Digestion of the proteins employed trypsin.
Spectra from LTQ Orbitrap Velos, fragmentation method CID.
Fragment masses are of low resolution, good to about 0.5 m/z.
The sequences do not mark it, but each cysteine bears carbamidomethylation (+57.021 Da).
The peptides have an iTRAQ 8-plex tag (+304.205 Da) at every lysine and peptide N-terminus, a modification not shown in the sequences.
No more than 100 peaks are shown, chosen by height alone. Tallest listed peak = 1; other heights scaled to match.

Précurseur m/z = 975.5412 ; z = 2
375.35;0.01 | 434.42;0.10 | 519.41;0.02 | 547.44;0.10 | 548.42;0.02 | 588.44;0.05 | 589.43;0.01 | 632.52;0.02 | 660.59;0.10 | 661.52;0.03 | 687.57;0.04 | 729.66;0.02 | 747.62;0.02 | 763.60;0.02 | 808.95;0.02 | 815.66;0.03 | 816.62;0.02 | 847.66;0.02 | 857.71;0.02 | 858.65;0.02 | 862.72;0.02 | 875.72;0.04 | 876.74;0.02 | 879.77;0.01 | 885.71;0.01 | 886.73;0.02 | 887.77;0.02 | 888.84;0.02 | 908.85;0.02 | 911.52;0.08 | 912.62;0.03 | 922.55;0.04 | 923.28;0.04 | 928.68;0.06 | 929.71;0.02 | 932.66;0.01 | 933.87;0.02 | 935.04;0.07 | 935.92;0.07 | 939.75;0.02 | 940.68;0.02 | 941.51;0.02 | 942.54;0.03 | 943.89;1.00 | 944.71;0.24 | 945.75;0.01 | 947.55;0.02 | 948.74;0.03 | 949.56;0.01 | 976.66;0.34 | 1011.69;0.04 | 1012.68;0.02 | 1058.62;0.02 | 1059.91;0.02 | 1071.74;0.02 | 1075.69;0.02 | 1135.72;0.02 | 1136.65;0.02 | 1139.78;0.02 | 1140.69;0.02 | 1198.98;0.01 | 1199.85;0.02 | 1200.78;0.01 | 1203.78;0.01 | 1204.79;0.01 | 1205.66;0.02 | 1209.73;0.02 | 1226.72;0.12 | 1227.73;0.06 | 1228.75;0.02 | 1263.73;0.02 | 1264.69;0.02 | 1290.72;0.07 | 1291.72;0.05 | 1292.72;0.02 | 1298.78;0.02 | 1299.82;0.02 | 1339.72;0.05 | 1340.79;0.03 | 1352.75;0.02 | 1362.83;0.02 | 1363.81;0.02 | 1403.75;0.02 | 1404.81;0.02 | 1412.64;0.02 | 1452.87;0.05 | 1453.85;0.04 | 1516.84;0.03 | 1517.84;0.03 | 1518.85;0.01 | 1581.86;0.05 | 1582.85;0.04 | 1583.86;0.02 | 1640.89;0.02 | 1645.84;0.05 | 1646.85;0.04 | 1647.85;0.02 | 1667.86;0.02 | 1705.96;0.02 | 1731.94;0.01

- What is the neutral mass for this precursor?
  A neutral mass of 1949.068 Da follows from (m/z − 1.00728) × 2.

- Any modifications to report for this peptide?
  Yes, list oxidation on M6.

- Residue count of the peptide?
  Residues: 14.

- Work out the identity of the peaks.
  * 588.44 = y5
* 687.57 = y6 +V
* 815.66 = y7 +Q
* 928.68 = y8 +L
* 1075.69 = y9 +M[+15.9949]
* 1290.72 = y11 +SQ
* 434.42 = b1 +E
* 547.44 = b2 +L
* 660.59 = b3 +I
* 747.62 = b4 +S
* 875.72 = b5 +Q
* 1362.83 = b9
* 729.66 = b4-18
* 857.71 = b5-18
* 632.52 = a3
* 847.66 = a5
* 548.42 = b2 13C
* 589.43 = y5 13C
* 661.52 = b3 13C
* 816.62 = y7 13C
* 876.74 = b5 13C
* 929.71 = y8 13C
* 1291.72 = y11 13C
* 1363.81 = b9 13C

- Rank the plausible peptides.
  ELISQM[+15.9949]LQVNVEAR
Conf.: 90%

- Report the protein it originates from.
  Serine/threonine-protein kinase DCLK2 (Dclk2, Q5MPA9, Rattus norvegicus), residues 641 to 654 (other genes whose proteins hold it: 1).